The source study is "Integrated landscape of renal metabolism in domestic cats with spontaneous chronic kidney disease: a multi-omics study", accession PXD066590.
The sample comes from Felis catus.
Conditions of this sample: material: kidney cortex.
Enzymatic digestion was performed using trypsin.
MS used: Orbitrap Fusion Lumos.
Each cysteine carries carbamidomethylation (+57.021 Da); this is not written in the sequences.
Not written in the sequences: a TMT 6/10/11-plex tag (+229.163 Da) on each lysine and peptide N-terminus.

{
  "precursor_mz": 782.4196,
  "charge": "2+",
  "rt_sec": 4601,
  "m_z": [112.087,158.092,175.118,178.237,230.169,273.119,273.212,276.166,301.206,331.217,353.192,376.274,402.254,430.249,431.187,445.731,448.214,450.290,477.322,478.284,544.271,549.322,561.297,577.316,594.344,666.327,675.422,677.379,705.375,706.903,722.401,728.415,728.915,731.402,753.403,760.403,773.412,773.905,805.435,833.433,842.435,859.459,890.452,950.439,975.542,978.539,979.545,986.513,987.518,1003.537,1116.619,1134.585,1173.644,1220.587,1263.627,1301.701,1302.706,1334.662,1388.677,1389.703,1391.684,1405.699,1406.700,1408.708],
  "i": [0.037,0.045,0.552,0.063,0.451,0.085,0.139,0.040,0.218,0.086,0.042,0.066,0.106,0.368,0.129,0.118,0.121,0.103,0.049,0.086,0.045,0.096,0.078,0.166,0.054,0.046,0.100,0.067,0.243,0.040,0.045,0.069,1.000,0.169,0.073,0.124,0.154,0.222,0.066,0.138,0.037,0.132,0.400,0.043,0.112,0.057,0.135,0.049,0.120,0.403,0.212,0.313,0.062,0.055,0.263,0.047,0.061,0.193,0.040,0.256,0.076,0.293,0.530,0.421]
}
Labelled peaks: 112.087 imm(R-NH3) | 158.092 y1-NH3 | 175.118 y1 | 230.169 whole tag | 273.119 y2-NH3 | 273.212 a1 | 301.206 b1 | 402.254 a2 | 430.249 b2 | 431.187 y4-NH3 | 448.214 y4 | 544.271 y5-NH3 | 549.322 a3 | 561.297 y5 | 577.316 b3 | 677.379 a4 | 705.375 b4 | 731.402 y7 | 773.412 parent-H2O 2+ | 773.905 parent-NH3 2+ | 805.435 a5 | 833.433 b5 | 842.435 y8-NH3 | 859.459 y8 | 890.452 b6 | 975.542 a7 | 986.513 b7-NH3 | 987.518 y9 | 1003.537 b7 | 1116.619 b8 | 1134.585 y10 | 1173.644 b9 | 1263.627 y11
Possible sequences: {"AEFQQGLIGTDR": "99%"}
Elemental formula: C65[13C]4H111N18[15N]O22
Calculated mass: 1562.8256 Da
Mass error: -0.6 ppm
Backbone bonds with an ion: 10 of 11
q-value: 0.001
Organism: Felis catus
Specificity: one end was not made by the enzyme